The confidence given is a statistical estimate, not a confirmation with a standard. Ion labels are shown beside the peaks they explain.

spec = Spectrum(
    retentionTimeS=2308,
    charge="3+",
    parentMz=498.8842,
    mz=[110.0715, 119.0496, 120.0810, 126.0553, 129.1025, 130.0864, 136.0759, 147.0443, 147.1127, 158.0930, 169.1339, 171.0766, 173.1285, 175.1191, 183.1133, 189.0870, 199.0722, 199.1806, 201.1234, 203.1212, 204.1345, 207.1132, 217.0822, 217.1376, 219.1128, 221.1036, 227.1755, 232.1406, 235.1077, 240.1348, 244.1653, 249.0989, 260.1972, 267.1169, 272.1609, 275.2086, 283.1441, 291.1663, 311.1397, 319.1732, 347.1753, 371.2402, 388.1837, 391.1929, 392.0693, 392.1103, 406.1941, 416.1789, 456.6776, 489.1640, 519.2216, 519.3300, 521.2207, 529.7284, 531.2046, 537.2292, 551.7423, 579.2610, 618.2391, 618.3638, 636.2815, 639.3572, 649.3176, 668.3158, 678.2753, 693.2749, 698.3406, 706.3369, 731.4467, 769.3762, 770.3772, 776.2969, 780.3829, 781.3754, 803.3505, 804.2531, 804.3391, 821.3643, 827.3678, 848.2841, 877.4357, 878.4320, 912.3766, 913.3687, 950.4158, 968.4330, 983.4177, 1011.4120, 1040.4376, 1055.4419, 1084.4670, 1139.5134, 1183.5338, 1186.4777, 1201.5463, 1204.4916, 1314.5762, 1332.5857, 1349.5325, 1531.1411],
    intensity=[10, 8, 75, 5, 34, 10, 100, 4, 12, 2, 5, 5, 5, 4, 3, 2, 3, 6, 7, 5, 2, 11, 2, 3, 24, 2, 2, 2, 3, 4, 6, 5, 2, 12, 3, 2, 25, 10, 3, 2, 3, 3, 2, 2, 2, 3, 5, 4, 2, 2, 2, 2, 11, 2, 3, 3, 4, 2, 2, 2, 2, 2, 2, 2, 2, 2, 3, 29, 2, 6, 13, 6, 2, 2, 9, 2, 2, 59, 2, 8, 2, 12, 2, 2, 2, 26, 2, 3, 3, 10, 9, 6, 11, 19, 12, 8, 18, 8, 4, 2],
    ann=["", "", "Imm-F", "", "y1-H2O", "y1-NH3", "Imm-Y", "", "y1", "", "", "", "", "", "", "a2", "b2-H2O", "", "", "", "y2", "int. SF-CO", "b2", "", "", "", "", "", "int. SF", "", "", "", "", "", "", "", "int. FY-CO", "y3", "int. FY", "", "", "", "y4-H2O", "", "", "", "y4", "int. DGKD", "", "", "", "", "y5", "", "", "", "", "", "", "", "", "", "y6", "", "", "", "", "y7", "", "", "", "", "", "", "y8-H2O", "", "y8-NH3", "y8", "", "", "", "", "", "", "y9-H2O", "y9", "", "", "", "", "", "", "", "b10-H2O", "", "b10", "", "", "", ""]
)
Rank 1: ESFYFDGKDDSGK - 0.99
PTMs: none
Chemical formula: C66H91N15O25
Calculated mass: 1493.6311 Da
Matched intensity: 59%
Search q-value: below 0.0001
Neutral mass: 1493.631 Da
Residues whose order the peaks leave open: E1-S2, F3-Y4

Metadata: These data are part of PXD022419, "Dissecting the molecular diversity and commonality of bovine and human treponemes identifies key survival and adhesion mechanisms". Recorded for this sample: organism: Treponema phagedenis; material: cell pellet. Enzyme: trypsin. The instrument in this experiment was Q Exactive.